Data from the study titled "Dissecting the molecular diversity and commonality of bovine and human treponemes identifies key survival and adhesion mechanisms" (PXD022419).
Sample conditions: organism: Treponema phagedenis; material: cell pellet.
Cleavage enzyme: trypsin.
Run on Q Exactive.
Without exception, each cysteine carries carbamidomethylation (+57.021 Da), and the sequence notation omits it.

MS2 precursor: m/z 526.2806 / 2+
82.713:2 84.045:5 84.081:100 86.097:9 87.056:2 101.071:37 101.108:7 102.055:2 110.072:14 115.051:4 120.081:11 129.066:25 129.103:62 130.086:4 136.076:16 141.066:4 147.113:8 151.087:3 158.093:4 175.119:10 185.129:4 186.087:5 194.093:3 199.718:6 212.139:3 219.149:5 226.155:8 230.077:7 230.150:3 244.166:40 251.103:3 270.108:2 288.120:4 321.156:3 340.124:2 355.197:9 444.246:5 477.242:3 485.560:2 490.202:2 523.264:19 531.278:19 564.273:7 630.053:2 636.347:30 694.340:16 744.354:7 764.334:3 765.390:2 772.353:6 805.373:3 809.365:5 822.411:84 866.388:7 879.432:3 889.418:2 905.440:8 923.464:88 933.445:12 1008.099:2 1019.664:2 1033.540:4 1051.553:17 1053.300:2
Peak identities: 84.045 [Imm-E-H2O]; 84.081 [Imm-K-NH3]; 86.097 [Imm-L/I]; 101.071 [Imm-Q]; 101.108 [a1]; 102.055 [Imm-E]; 136.076 [Imm-Y]; 158.093 [y1-NH3]; 175.119 [y1]; 212.139 [b2-H2O]; 230.150 [b2]; 270.108 [internal TGE-H2O]; 288.120 [internal TGE]; 321.156 [y2-NH3]; 523.264 [y4]; 636.347 [y5]; 765.390 [y6]; 822.411 [y7]; 923.464 [y8]; 1051.553 [prec]
Likeliest peptide: KTGELGQYR
Confidence: very strong, 99%
Calculated monoisotopic mass: 1050.5458 Da | Precursor error: +0.8 ppm | Explained intensity: 56% | Backbone bonds with an ion: 6 of 8 | Order taken from the database: G6-Y8